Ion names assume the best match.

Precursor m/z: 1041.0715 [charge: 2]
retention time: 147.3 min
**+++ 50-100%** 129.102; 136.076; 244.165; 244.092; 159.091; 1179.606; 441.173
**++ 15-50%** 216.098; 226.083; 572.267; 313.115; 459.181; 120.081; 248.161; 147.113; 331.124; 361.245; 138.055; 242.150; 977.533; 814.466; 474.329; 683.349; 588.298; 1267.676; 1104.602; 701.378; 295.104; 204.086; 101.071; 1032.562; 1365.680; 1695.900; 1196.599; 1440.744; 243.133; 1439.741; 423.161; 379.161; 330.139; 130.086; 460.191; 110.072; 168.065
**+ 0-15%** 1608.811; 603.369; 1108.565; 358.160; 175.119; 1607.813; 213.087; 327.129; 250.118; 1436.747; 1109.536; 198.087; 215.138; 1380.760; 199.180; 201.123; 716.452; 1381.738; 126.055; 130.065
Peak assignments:
y1 +K 147.113
y2 +T 248.161
y3 +L 361.245
y4 +I 474.329
y5 +E 603.369
y6 +L 716.452
y9 +MAW 1104.602
y10 +Y 1267.676
y11 +L 1380.760
y14 +SDL 1695.900
b6 588.298
b7 +L 701.378
b8 +L 814.466
b9 +Y 977.533
b10 +M 1108.565
b11 +A 1179.606
b12 +W 1365.680
b12++ 683.349
b14 +LE 1607.813
y1-H2O 129.102
y1-NH3 130.086
parent-NH3++ 1032.562
imm(Y) 136.076
imm(W) 159.091
b14 isotope 1608.811
Sequence: KGSISDLLYMAWLEILTK (firm, 99%)
PTMs: none
Molecular formula: C97H157N21O27S
Monoisotopic mass: 2080.1278 Da
Precursor mass error: +0.3 ppm
Bond coverage: 13 of 17
Taxon: Mus musculus
Measured neutral mass: 2080.128 Da
Residues the ladder does not order: K1-I4, S5-D6

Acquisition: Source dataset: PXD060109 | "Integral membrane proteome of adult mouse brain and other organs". Species of origin: Mus musculus. Experimental condition: genotype: wild type; material: kidney; extract: integral membrane fraction (carbonate-extracted); time: adult. Digest: trypsin.